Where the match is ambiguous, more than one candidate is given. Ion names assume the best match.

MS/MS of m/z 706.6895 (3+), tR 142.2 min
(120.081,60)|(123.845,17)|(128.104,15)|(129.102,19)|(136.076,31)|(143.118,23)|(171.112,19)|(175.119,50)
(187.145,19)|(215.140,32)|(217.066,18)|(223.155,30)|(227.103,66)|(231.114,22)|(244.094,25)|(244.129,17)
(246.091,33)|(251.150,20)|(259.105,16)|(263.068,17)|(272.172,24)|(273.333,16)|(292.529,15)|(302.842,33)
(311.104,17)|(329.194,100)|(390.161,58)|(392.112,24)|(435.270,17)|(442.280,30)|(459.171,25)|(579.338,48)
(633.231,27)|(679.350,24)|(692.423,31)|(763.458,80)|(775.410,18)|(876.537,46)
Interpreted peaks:
y1	175.119
y3	329.194
y4	442.280
y5	579.338
y6	692.423
y7	763.458
y8	876.537
b2	259.105
b5	633.231
a2	231.114
internal HI-CO	223.155
internal NE	244.094
internal MN	246.091
internal HI	251.150
internal HIAI	435.270
Imm-F	120.081
Possible sequences:
* (pyro)-QFMNELNSGTHIAIHLPGR (very high, 99%)
Mods: cyclisation to pyroglutamate on the N-terminus
Precursor mass error: -0.5 ppm
Explained intensity: 54%
Bonds covered: 9 of 18
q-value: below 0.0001
From protein: Cytidine deaminase (cdd, B4ESY3)
Taxon: Proteus mirabilis
Precursor neutral mass: 2117.047 Da
Order not shown by the fragments: Q1-F2, M3-E5, L6-H11, P17-G18

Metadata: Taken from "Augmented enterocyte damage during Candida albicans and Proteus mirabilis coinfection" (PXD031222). Species listed for the study: Candida albicans and Proteus mirabilis HI4320. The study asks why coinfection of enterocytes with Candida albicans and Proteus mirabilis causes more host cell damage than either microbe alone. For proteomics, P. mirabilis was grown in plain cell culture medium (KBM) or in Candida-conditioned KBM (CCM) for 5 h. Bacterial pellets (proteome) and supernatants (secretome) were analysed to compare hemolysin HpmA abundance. Conditions of this sample: strain: HI4320; medium: KBM cell culture medium; treatment: none (unconditioned medium); time: 5 h. Enzymatic digestion was performed using trypsin. Instrument = Q Exactive HF.